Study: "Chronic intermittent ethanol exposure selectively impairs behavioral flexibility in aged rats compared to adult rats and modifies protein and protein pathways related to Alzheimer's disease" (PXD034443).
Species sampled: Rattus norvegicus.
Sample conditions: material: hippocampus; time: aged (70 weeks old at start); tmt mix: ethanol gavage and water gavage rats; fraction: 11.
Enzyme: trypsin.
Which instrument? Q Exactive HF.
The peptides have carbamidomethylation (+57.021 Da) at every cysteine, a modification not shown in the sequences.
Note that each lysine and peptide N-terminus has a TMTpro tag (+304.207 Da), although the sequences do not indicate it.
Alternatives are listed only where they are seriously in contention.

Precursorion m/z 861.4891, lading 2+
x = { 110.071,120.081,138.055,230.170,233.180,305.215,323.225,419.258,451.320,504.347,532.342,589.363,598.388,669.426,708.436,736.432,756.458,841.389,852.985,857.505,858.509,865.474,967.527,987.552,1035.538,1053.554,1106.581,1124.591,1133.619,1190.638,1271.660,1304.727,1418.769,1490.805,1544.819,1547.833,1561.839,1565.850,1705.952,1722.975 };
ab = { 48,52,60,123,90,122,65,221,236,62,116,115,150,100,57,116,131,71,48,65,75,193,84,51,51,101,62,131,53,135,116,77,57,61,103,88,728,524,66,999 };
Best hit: NLGFETSAFK
Confidence: 0.99
Not ruled out: -
Theoretical neutral mass: 1720.9645 Da
Precursor mass error: -0.5 ppm
Matched intensity: 41%
Protein: Phosphatidylinositol 4-kinase beta (Pi4kb, O08561)
Residues: 700-709
Stretches of unproven order: none
Fragment matches:
* 451.320 = y1
* 419.258 = b1
* 865.474 = b5
* 598.388 = y2
* 1190.638 = y8
* 1124.591 = b8
* 756.458 = y4
* 305.215 = intact tag
* 1271.660 = b9
* 532.342 = b2
* 736.432 = b4
* 589.363 = b3
* 1053.554 = b7
* 669.426 = y3
* 857.505 = y5
* 504.347 = a2
* 1106.581 = b8-H2O
* 708.436 = a4
* 1133.619 = y7
* 120.081 = F immonium
* 1035.538 = b7-H2O